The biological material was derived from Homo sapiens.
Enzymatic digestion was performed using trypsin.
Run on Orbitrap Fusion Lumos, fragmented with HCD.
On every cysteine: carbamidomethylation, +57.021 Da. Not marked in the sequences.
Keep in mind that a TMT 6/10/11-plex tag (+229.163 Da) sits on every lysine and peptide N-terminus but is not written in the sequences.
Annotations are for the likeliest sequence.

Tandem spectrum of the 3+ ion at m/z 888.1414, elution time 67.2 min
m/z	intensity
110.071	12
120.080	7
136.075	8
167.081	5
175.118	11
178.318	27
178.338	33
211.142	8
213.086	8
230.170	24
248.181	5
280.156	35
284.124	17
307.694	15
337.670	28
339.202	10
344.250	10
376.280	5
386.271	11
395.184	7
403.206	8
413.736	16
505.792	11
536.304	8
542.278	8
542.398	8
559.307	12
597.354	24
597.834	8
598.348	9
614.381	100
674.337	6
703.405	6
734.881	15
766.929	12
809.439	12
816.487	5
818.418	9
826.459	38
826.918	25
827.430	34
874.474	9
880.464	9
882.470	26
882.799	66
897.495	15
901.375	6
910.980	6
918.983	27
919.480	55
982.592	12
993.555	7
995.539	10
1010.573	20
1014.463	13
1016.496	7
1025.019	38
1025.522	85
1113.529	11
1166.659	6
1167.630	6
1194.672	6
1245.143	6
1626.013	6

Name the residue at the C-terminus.
Residue: arginine (R).

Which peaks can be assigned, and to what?
y1 +R (175.118); y3 +NN (403.206); y4 +R (559.307); y4(2+) (280.156); y5 +D (674.337); y5(2+) (337.670); y6(2+) +D (395.184); y12(2+) (734.881); y14(2+) +PS (826.918); y16(2+) +AI (918.983); y18(2+) +PD (1025.019); b1 +R (386.271); b3 +LD (614.381); b3(2+) (307.694); b5 +PD (826.459); b5(2+) (413.736); b6 +A (897.495); b7 +I (1010.573); b7(2+) (505.792); b9 +PS (1194.672); b9(2+) (597.834); b12(2+) +PIQ (766.929); y4-NH3 (542.278); y7-NH3 (901.375); y8-NH3 (1014.463); y9-NH3 (1113.529); y14-NH3(2+) (818.418); y18-NH3(2+) (1016.496); b3-NH3 (597.354); b5-NH3 (809.439); b6-NH3 (880.464); b7-NH3 (993.555); a7 (982.592); prec-NH3(3+) (882.470); int IP (211.142); int DP (213.086); int PDA (284.124); int PIQ (339.202); intact tag (230.170); prec-NH3(3+) iso1 (882.799); y16(2+) iso1 (919.480); y18(2+) iso1 (1025.522)

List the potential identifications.
RLDPDAIPSPIQVIEDDRNNR
Certainty: 0.99
Lower-ranked matches: none

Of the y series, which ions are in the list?
y1, y3, y4, y5, y6, y12, y14, y16 and y18.